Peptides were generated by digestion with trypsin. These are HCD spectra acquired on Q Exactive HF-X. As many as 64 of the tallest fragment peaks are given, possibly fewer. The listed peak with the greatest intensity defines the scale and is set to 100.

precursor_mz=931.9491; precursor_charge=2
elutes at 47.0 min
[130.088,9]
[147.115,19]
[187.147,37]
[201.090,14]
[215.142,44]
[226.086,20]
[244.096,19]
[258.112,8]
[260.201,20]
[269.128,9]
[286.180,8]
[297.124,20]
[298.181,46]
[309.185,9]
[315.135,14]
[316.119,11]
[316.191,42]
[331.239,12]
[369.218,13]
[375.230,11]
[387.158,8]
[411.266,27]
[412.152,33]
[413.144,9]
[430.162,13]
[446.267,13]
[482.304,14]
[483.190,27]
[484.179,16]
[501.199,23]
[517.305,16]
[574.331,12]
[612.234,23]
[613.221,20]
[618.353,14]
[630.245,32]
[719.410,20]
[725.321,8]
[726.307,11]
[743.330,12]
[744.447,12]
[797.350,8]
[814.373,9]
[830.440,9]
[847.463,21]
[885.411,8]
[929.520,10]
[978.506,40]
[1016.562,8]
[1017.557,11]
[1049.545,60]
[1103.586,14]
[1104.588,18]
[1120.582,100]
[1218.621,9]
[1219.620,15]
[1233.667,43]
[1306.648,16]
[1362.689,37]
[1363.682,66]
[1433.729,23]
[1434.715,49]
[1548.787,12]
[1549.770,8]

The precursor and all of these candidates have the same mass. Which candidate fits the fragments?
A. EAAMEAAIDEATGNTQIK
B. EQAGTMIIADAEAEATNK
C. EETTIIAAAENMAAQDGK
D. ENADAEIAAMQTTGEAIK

ENADAEIAAMQTTGEAIK, listed as D. Tally of matched b and y ions: 3 for A, 2 for B, 1 for C and 19 for D.

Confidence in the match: fairly high, 90%
Peaks accounted for: y1-NH3 at 130.088 | y1 at 147.115 | int AE at 201.090 | b2-H2O at 226.086 | b2 at 244.096 | int ADA at 258.112 | y2 at 260.201 | b3-H2O at 297.124 | b3 at 315.135 | int DAE at 316.119 | y3 at 331.239 | int ADAE at 387.158 | b4-H2O at 412.152 | b4 at 430.162 | b5-H2O at 483.190 | b5-NH3 at 484.179 | b5 at 501.199 | y5 at 517.305 | b6-H2O at 612.234 | b6-NH3 at 613.221 | y6 at 618.353 | b6 at 630.245 | y7 at 719.410 | b7-H2O at 725.321 | b7-NH3 at 726.307 | b7 at 743.330 | b8-NH3 at 797.350 | b8 at 814.373 | y8-NH3 at 830.440 | y8 at 847.463 | b9 at 885.411 | y9 at 978.506 | y10 at 1049.545 | y11 at 1120.582 | y12 at 1233.667 | y15 at 1548.787
Apparently also in the isolation window: TLTIAGSDSSGGAGIQADLK [z=2] - b2 at 215.142 | b3 at 316.191 | y3 at 375.230 | y4 at 446.267 | y5 at 574.331 | y10 at 929.520 | y12 at 1103.586